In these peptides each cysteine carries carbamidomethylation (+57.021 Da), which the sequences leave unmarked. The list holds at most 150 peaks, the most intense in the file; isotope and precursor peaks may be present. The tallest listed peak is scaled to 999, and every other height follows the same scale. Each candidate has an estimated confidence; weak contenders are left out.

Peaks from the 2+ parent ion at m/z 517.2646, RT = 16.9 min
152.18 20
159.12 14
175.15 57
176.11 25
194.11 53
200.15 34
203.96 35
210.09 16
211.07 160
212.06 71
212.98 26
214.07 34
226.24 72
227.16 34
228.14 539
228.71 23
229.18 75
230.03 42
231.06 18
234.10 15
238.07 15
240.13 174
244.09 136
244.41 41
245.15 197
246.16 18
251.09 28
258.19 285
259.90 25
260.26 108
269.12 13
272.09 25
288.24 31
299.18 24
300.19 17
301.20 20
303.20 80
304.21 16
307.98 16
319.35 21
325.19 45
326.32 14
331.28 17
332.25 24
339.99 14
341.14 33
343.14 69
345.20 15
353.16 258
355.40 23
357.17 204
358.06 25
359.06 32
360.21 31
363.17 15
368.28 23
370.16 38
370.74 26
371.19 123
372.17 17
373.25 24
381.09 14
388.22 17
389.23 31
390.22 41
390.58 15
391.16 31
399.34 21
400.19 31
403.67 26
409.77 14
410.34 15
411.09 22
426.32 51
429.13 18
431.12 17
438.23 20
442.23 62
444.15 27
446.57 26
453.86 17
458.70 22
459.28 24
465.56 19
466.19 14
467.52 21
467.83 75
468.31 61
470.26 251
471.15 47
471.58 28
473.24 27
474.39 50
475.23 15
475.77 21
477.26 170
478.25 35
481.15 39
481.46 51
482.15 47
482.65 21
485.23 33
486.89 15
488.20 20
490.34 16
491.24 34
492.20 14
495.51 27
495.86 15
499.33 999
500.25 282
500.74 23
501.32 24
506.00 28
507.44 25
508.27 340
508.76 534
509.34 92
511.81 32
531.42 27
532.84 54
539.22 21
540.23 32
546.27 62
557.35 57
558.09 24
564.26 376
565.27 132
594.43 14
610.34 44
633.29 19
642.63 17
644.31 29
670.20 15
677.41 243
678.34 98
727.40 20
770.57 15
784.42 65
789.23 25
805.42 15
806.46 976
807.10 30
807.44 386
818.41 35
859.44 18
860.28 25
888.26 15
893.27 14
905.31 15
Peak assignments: y1 +R = 175.15 | y2 +Q = 303.20 | y3 +S = 390.22 | y4 +S = 477.26 | y5 +S = 564.26 | y6 +L = 677.41 | y7 +E = 806.46 | b2 +VQ = 228.14 | b3 +E = 357.17 | b4 +L = 470.26 | b5 +S = 557.35 | b6 +S = 644.31 | y5-H2O = 546.27 | b2-NH3 = 211.07 | b5-NH3 = 540.23 | a2 = 200.15 | p-H2O++ = 508.76 | b3 iso1 = 358.06 | b4 iso1 = 471.15 | y4 iso1 = 478.25 | y5 iso1 = 565.27 | y6 iso1 = 678.34
Peptide call: VQELSSSQR - 0.99
Chemical formula: C41H72N14O17; Theoretical neutral mass: 1032.5200 Da; Mass error: -5.2 ppm; Intensity explained: 39%; Bonds covered: 7 of 8; From protein: EF-hand domain-containing protein (AB1Y20_002503, A0AB34J852); Position in protein: 207-215; Taxon: Prymnesium parvum; Stretches of unproven order: V1-Q2

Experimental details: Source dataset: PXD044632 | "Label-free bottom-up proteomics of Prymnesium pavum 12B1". The biological material was derived from Prymnesium parvum. Peptides were produced with trypsin as the protease. The instrument in this experiment was Orbitrap Fusion; ions were fragmented by CID. Fragment masses are of low resolution, good to about 0.5 m/z.